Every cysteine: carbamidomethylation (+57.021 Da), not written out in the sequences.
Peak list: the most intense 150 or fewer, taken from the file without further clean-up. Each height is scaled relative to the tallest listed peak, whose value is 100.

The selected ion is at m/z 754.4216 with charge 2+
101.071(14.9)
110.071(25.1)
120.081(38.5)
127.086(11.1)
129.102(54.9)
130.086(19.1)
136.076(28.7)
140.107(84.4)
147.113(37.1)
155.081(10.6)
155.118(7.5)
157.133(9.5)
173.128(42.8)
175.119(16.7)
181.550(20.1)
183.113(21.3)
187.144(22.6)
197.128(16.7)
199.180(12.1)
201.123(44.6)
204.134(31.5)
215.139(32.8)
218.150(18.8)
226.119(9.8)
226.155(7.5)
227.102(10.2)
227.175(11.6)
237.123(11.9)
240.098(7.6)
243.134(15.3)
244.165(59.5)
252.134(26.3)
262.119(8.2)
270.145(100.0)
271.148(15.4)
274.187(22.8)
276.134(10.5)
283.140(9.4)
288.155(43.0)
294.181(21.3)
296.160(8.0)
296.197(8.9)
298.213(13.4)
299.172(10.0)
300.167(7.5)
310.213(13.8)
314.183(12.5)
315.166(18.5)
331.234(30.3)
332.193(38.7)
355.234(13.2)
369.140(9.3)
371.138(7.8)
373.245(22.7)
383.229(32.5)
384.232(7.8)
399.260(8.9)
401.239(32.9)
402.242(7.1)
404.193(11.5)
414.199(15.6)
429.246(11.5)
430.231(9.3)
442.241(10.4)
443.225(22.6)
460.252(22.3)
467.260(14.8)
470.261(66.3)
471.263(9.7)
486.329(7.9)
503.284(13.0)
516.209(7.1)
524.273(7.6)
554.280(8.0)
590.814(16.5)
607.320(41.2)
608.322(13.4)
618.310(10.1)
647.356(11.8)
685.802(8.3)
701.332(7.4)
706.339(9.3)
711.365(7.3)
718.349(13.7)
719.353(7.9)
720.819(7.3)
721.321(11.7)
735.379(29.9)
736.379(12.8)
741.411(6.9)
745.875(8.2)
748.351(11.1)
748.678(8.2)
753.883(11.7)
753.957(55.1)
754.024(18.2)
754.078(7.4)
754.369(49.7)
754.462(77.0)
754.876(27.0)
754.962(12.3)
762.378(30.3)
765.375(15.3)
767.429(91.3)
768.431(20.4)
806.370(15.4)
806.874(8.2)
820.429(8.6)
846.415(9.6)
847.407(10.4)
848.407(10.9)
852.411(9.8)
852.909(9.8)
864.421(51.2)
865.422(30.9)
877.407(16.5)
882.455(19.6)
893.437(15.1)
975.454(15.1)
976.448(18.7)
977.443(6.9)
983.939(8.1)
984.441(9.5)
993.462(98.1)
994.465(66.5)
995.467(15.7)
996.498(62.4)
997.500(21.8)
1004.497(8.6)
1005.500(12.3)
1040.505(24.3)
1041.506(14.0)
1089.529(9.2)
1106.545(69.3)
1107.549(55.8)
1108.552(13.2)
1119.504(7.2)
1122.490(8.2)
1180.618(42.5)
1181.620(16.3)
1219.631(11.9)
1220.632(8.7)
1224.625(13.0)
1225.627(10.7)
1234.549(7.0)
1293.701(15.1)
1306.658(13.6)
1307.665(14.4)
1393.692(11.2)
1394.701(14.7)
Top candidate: ITIK(prop)NDPSLPEPK
Confidence: 90%
Other possibilities: n/a
Error: -0.5 ppm
Cleavages seen: 8 of 12
Protein match: Asparagine--tRNA ligase, cytoplasmic (NARS1, O43776)
Position in protein: 101-113
Taxon: Homo sapiens
Observed mass: 1506.829 Da
Order not fixed by the main ion series: I1-T2, P7-L9, P10-E11
Annotated peaks: 767.429 is y7, 470.261 is y4, 996.498 is y9, 244.165 is y2, 129.102 is y1-H2O, 1180.618 is y10, 147.113 is y1, 215.139 is b2, 187.144 is a2, 997.500 is y9+i, 768.431 is y7+i, 882.455 is y8, 130.086 is y1-NH3, 197.128 is b2-H2O, 590.814 is y10(2+), 1181.620 is y10+i, 414.199 is int. K(prop)ND, 1293.701 is y11, 310.213 is b3-H2O, 647.356 is y11(2+), 471.263 is y4+i, 399.260 is int. TIK(prop), 524.273 is int. PSLPE, 226.155 is y2-H2O, 741.411 is b6

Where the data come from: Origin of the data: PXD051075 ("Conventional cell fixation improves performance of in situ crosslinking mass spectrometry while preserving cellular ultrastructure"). Organisms in this study: Escherichia coli and Homo sapiens. Live, formaldehyde-fixed or fixed+permeabilized A549 cells labeled with 1 mM NHS ester for 30 min, Tris-quenched, formaldehyde reversed by boiling, SP3 cleanup, trypsin digest, C18 ZipTip; nanoLC C18 50 cm, Orbitrap Eclipse DDA stepped HCD. Sample conditions: strain: A549; material: cells; treatment: 4% formaldehyde fixation; dose: 1 mM labeling reagent; time: 30 min labeling; medium: Ham's F-12K with 10% FBS. Cleaved with trypsin. How were the spectra acquired? On Orbitrap Eclipse, using HCD.